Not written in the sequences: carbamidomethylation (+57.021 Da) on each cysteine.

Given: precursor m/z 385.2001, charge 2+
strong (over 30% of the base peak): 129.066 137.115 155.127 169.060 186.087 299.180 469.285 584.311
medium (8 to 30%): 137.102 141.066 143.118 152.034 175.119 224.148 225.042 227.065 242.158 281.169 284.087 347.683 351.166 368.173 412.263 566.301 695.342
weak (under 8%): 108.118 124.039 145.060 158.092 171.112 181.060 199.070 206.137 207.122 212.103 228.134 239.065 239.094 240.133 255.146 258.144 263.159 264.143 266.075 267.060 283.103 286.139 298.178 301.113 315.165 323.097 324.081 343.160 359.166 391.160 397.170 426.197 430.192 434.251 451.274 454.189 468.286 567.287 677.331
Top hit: GQDGIGSK[Label:13C(6)15N(2)]
Posterior probability: 0.99
Modifications: a heavy SILAC label on K8 | Formula: C24[13C]6H52N8[15N]2O13 | Monoisotopic mass: 768.3857 Da | Backbone bonds with an ion: 6 of 7 | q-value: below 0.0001 | Protein match: Poly [ADP-ribose] polymerase 1 (PARP1, P09874) | Species: Homo sapiens | Observed mass: 768.386 Da
Peak identities: 137.12 is y1-H2O, 143.12 is int(GI-CO), 145.06 is int(GS), 155.13 is y1, 158.09 is a2, 169.06 is b2-NH3, 171.11 is int(GI), 186.09 is b2, 224.15 is y2-H2O, 228.13 is int(GIG), 240.13 is int(IGS-H2O), 242.16 is y2, 258.14 is int(IGS), 281.17 is y3-H2O, 283.10 is b3-H2O, 284.09 is b3-NH3, 286.14 is int(DGI), 299.18 is y3, 301.11 is b3, 315.17 is int(GIGS), 343.16 is int(DGIG), 347.68 is y7-H2O²⁺, 412.26 is y4, 451.27 is y5-H2O, 454.19 is b5-NH3, 469.29 is y5, 566.30 is y6-H2O, 567.29 is y6-NH3, 584.31 is y6, 695.34 is y7-NH3

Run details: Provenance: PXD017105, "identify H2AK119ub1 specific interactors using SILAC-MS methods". Source species: Homo sapiens. Digestion protease: trypsin. Acquisition: HCD on Q Exactive.